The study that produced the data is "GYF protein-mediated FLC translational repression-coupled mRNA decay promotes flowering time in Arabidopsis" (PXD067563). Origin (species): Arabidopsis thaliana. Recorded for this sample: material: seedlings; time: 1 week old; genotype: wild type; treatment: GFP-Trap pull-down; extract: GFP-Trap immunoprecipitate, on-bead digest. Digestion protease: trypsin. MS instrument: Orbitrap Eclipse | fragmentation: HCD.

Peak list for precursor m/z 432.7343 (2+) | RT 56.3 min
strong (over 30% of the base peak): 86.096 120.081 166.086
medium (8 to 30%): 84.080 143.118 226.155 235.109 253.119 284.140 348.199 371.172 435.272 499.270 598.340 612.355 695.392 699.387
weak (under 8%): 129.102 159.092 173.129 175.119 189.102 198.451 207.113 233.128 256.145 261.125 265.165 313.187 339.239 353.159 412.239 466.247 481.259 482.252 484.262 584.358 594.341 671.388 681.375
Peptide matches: {"KPWSLSF": "confident"}
Modified residues: none | Formula: C43H61N9O10 | Precursor error: -0.1 ppm | Matched intensity: 77% | Bond coverage: 5 of 6 | Neutral mass: 863.454 Da | Stretches of unproven order: K1-P2
What each peak is:
166.086 → y1
253.119 → y2
226.155 → b2
412.239 → b3
499.270 → b4
612.355 → b5
699.387 → b6
235.109 → y2-H2O
348.199 → y3-H2O
481.259 → b4-H2O
482.252 → b4-NH3
594.341 → b5-H2O
681.375 → b6-H2O
584.358 → a5
671.388 → a6
256.145 → int. PW-CO
284.140 → int. PW
371.172 → int. PWS
484.262 → int. PWSL
84.080 → imm(K-NH3)
86.096 → imm(L/I)
120.081 → imm(F)
159.092 → imm(W)